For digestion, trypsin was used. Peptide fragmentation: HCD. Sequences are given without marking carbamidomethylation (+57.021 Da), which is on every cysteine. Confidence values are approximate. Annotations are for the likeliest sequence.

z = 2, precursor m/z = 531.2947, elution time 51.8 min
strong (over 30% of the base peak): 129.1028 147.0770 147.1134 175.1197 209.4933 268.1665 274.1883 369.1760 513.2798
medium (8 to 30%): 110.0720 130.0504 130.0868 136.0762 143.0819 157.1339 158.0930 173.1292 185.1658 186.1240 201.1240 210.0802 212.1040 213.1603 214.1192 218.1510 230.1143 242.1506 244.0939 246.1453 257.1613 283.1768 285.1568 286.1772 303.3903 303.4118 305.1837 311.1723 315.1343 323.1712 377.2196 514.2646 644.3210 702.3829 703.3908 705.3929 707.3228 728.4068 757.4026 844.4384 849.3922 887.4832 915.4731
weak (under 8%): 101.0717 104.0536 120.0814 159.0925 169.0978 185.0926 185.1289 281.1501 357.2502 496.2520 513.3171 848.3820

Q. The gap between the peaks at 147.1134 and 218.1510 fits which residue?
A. The step is 71.0376; alanine (A) has residue mass 71.0371 and matches it.

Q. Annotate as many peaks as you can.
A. 147.1134: y1 +K; 218.1510: y2 +A; 305.1837: y3 +S; 644.3210: b6; 757.4026: b7 +L; 844.4384: b8 +S; 915.4731: b9 +A; 129.1028: y1-H2O; 130.0868: y1-NH3; 201.1240: y2-NH3; 887.4832: a9; 104.0536: M immonium

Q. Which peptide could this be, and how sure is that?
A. RAMPSTLSAK
Certainty: confident, 99%

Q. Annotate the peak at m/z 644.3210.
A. It is b6 at m/z 644.3210: the first 6 residues (RAMPST), charge 1+.

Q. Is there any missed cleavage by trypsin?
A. 1, after R1.

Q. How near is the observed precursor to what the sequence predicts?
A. m/z calculated: 531.2922. Resulting error: +4.6 ppm.